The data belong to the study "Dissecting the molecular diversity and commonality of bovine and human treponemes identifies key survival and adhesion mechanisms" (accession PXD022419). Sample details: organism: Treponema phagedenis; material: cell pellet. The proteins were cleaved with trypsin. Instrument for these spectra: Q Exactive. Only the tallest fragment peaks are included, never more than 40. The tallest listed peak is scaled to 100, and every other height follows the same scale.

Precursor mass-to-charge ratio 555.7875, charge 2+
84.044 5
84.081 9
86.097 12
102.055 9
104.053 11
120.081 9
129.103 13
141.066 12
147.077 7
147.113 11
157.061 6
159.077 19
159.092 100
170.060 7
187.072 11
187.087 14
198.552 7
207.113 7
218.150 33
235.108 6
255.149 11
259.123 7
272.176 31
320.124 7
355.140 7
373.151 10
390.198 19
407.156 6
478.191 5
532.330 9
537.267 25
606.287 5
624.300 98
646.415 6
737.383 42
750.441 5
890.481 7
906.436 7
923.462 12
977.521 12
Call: SSADFETLLK
Match confidence: about even
Fragment matches:
| m/z | ion |
|---|---|
| 84.044 | imm. E-H2O |
| 84.081 | imm. K-NH3 |
| 86.097 | imm. L/I |
| 102.055 | imm. E |
| 120.081 | imm. F |
| 129.103 | y1-H2O+ |
| 147.077 | a2+ |
| 147.113 | y1+ |
| 157.061 | b2-H2O+ |
| 750.441 | y6+ |